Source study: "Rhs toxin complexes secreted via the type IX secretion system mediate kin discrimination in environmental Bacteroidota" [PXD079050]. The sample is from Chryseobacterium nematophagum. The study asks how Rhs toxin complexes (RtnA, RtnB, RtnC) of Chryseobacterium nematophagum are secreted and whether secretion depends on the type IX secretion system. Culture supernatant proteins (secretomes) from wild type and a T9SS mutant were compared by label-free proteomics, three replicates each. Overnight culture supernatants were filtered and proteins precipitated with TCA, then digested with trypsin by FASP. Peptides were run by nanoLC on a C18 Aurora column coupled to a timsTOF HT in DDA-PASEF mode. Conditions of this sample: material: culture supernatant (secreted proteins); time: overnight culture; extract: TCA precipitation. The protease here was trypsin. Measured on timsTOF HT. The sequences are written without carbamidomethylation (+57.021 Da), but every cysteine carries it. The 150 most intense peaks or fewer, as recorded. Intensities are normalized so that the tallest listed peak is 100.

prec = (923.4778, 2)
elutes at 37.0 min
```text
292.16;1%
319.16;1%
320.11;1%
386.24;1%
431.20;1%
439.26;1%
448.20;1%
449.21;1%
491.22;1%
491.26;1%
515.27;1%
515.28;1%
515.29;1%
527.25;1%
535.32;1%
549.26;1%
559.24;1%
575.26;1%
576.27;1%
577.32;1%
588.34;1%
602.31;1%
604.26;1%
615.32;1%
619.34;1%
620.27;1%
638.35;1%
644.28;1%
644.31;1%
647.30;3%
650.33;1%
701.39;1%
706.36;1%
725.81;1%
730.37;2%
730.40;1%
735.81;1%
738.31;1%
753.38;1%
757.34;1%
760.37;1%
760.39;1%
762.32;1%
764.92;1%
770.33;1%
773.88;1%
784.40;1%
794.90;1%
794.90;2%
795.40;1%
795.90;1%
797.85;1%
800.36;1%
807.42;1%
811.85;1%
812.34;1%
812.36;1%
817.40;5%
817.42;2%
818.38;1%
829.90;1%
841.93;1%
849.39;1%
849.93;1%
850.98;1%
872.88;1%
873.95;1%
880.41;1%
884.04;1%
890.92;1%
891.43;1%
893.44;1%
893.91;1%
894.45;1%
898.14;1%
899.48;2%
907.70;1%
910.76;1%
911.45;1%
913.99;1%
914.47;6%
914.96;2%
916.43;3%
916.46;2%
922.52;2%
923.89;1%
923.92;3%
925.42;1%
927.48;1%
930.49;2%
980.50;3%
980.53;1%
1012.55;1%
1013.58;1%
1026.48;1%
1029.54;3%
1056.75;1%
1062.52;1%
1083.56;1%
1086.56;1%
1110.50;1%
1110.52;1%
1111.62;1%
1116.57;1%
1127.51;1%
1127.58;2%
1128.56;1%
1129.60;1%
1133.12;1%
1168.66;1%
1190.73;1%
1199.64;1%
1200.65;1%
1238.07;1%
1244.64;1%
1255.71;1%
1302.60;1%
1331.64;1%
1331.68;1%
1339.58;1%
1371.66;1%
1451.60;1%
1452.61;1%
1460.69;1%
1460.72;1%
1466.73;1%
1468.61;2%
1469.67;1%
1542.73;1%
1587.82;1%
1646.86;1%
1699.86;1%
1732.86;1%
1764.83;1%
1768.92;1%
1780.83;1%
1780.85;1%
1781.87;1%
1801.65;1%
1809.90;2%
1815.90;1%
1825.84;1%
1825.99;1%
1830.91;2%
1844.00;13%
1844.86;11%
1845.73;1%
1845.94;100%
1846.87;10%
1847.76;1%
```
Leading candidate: GSLKESQWIGLAQEGDK
Chance of being right: 90%
Error: +7.7 ppm; Cleavages seen: 11 of 16; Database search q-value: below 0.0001; Precursor neutral mass: 1844.941 Da; Residues whose order the peaks leave open: G1-L3, A12-Q13, G15-K17
Ion assignments:
319.16,y_3
386.24,b_4
448.20,y_4
515.27,b_9++
515.29,b_5
559.24,y_5-NH3
602.31,b_6
647.30,y_6
730.37,b_7
760.39,y_7
784.40,b_15-NH3++
794.90,y_14++
795.40,y_14++ M+1
817.40,y_8
914.47,precursor-H2O++
914.96,precursor-H2O++ M+1
916.46,b_8
930.49,y_9
1029.54,b_9
1086.56,b_10
1116.57,y_10
1199.64,b_11
1200.65,b_11 M+1
1460.69,y_13
1845.94,precursor